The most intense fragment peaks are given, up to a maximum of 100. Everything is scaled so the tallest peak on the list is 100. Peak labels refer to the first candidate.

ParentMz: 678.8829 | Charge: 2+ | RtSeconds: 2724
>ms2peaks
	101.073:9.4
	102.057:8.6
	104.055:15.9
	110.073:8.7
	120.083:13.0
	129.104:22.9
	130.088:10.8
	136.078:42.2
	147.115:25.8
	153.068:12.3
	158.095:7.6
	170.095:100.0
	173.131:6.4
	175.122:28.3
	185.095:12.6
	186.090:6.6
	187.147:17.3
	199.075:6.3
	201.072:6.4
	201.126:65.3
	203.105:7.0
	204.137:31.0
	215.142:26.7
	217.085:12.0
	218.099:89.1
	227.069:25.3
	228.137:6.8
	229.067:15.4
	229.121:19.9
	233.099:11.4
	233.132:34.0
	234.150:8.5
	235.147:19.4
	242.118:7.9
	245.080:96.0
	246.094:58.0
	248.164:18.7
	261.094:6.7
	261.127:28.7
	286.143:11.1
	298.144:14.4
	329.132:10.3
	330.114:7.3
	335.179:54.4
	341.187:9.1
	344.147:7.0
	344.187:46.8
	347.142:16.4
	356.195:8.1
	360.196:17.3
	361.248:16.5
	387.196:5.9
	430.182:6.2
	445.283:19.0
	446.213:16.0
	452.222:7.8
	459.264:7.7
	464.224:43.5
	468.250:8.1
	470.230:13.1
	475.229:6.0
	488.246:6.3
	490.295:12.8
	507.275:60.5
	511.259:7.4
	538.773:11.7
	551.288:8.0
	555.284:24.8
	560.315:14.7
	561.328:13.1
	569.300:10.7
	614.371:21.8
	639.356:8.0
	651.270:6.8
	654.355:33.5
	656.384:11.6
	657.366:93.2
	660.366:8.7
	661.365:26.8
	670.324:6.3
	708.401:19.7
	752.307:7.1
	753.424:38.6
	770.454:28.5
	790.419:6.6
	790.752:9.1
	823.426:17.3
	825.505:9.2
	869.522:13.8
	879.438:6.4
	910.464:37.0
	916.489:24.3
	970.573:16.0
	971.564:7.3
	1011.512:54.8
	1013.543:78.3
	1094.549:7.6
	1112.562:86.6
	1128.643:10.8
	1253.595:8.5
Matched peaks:
147.115	y1 +K
445.283	y4 +AQV
560.315	y5 +N(+0.98)
657.366	y6 +P
770.454	y7 +L
869.522	y8 +V
970.573	y9 +T
1128.643	y11 +GT
229.121	b2 +DI
286.143	b3 +G
387.196	b4 +T
488.246	b5 +T
129.104	y1-H2O
130.088	y1-NH3
753.424	y7-NH3
470.230	b5-H2O
569.300	b6-H2O
1094.549	b11-NH3
201.126	a2
101.073	imm(Q)
Likeliest peptide: DIGTTVLPN(+0.98)AQVK, 99%
Monoisotopic mass: 1355.7296 Da | Mass error: +15.9 ppm | Share of listed intensity explained: 20% | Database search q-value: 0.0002 | Order taken from the database: D1-I2, A10-V12

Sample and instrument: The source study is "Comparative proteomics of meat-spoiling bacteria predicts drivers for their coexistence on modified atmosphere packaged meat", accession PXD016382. Recorded for this sample: material: bacterial cells; medium: meat simulation medium; time: exponential growth phase. Digestion protease: trypsin. Instrument and fragmentation method: Q Exactive HF-X, HCD.